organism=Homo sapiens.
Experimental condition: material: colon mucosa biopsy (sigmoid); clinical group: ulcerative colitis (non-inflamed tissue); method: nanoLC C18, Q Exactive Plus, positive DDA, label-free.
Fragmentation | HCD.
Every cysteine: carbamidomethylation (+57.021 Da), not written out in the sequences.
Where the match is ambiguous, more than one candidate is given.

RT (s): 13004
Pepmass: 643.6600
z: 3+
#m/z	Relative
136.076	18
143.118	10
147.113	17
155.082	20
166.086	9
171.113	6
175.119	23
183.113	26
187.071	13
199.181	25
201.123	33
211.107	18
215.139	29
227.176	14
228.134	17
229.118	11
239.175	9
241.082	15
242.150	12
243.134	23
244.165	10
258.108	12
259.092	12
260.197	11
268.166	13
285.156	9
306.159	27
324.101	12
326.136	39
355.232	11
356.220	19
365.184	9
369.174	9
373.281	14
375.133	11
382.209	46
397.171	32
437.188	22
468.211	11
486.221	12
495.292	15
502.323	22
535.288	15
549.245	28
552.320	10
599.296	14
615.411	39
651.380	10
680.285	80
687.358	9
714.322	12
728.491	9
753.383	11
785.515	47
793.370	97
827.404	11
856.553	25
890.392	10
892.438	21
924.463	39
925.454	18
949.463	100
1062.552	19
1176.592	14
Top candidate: EVDAAPGLNLGVIMNEMR (99%)
Modified residues: none; Chemical formula: C81H137N23O27S2; Calculated monoisotopic mass: 1927.9496 Da; Protein: Keratin, type I cytoskeletal 20 (KRT20, P35900); Location: 226-243; Protein's organism: Homo sapiens; Precursor neutral mass: 1927.958 Da; Residues the ladder does not order: E1-V2, D3-A5, P6-L8, N15-E16
Peak identities: 175.119 = y1 | 306.159 = y2 | 549.245 = y4 | 680.285 = y5 | 793.370 = y6 | 892.438 = y7 | 949.463 = y8 | 1062.552 = y9 | 1176.592 = y10 | 229.118 = b2 | 486.221 = b5 | 753.383 = b8 | 211.107 = b2-H2O | 326.136 = b3-H2O | 397.171 = b4-H2O | 468.211 = b5-H2O | 201.123 = a2 | 143.118 = int(GL-CO) | 155.082 = int(PG) | 171.113 = int(GL) | 187.071 = int(DA) | 228.134 = int(LN) | 258.108 = int(DAA) | 268.166 = int(PGL) | 285.156 = int(GLN) | 375.133 = int(MNE) | 382.209 = int(PGLN) | 495.292 = int(PGLNL)